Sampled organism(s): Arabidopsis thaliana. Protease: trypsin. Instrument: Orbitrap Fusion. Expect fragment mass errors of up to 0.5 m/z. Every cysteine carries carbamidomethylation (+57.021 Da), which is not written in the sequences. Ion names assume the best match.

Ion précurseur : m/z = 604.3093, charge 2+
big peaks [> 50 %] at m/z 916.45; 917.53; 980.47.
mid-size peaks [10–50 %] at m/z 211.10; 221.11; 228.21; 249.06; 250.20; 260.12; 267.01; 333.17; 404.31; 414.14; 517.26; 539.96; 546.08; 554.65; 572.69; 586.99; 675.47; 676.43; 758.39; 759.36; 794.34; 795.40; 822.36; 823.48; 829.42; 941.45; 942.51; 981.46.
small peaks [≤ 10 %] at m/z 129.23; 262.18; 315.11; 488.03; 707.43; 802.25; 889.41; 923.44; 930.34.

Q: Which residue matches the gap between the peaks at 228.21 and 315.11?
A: The residue mass of serine (S) is 87.03, which matches the gap of 86.90.

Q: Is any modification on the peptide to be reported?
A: Yes. Mods: oxidation on M5.

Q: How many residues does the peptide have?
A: The peptide is 12 residues long.

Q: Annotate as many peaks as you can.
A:
- 980.47: y10
- 981.46: y10+i
- 675.47: y7
- 228.21: b2
- 404.31: y4
- 676.43: y7+i
- 211.10: b2-17
- 822.36: y8
- 517.26: y5
- 333.17: y3
- 262.18: y2
- 315.11: b3

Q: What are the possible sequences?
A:
#1 VQSAM[+15.9949]ASIAASR (99%)

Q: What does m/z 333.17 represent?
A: The peak at m/z 333.17 belongs to y3, i.e. the last 3 residues (ASR), charge 1+.

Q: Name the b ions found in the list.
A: b2 and b3.

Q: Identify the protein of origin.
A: Nascent polypeptide-associated complex subunit alpha-like UBA domain-containing protein (At3g06610, A0A384KCV4), residues 42 to 53.

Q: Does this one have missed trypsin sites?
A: It has none.